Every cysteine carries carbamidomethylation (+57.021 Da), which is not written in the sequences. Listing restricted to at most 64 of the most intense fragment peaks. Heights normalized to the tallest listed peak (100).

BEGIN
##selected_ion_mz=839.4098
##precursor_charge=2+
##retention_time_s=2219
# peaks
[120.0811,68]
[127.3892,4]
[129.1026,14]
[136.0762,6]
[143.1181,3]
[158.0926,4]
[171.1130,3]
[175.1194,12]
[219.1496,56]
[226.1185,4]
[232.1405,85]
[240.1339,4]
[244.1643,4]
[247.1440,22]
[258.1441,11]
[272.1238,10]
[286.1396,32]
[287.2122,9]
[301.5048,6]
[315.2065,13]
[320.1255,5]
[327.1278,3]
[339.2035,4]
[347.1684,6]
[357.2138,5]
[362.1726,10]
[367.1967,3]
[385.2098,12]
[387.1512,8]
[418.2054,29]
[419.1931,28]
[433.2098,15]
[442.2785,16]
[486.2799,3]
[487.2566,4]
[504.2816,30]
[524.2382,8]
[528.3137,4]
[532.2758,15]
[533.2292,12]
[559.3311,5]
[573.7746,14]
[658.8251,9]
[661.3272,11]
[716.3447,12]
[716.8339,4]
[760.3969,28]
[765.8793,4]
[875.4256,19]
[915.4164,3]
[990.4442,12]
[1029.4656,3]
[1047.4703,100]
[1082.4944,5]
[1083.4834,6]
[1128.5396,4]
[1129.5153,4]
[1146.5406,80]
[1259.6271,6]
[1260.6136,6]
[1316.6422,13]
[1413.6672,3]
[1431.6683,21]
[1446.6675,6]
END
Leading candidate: FVDGIVGDDVKDADGR, very strong, 99%
Modified residues: none
Molecular formula: C71H112N20O27
Precursor error: +2.7 ppm
Intensity explained: 83%
Assigned peaks: 120.08 = immonium F, 143.12 = int(GI-CO), 158.09 = y1-NH3, 171.11 = int(GI), 175.12 = y1, 219.15 = a2, 232.14 = y2, 247.14 = b2, 272.12 = int(VDG), 286.14 = int(DGI), 347.17 = y3, 362.17 = b3, 385.21 = int(VDGI), 387.15 = int(VGDD), 418.21 = y4, 419.19 = b4, 504.28 = a5, 524.24 = y10++, 532.28 = b5, 533.23 = y5, 573.77 = y11++, 658.83 = y13++, 661.33 = y6, 716.34 = y14++, 760.40 = y7, 765.88 = y15++, 875.43 = y8, 990.44 = y9, 1029.47 = y10-H2O, 1047.47 = y10, 1129.52 = y11-NH3, 1146.54 = y11, 1259.63 = y12, 1260.61 = b12, 1316.64 = y13, 1413.67 = y14-H2O, 1431.67 = y14, 1446.67 = b14

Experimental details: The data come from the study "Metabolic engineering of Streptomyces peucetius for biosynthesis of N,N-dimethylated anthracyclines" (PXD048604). The sample was sourced from Streptomyces peucetius subsp. caesius. The digest was prepared with trypsin. For these measurements the instrument was Q Exactive HF and fragmentation was done by HCD.